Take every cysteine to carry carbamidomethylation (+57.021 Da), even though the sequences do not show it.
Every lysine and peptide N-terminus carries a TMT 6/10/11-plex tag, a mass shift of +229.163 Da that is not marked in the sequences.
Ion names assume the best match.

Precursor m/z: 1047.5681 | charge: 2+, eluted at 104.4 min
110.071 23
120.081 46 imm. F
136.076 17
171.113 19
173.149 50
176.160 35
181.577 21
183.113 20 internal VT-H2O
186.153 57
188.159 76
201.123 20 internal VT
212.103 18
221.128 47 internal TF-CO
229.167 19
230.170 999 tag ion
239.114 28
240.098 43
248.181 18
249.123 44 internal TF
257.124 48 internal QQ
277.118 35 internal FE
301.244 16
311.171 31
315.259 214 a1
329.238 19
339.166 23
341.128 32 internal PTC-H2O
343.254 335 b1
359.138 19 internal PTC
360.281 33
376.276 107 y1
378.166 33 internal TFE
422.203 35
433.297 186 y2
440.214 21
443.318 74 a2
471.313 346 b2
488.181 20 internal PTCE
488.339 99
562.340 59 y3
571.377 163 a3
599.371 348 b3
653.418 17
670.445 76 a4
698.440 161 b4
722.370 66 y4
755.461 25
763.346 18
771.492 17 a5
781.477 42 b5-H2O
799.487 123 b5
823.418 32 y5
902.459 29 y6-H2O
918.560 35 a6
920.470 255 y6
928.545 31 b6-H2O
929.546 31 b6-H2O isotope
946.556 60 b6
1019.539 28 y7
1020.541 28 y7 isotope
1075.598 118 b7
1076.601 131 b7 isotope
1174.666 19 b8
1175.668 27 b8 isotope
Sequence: LQQVTFEVPTCEGK - almost certain
Theoretical neutral mass: 2093.1233 Da | Mass error: -0.8 ppm | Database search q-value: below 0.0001 | Protein match: Synaptoporin (Synpr, Q8BGN8) | Location: 51-64 | Species: Mus musculus

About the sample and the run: Sample from Mus musculus. Conditions of this sample: strain: C57BL/6J background; material: hippocampus; time: postnatal day 20; extract: total proteome (phospho-enrichment flow-through), high-pH reversed-phase fraction; tmt mix: 5 control and 5 Ndr1/2 double knockout hippocampi; fraction: high-pH fraction 4. Enzymatic digestion was performed using trypsin. The instrument was Orbitrap Eclipse, and the fragmentation method was HCD.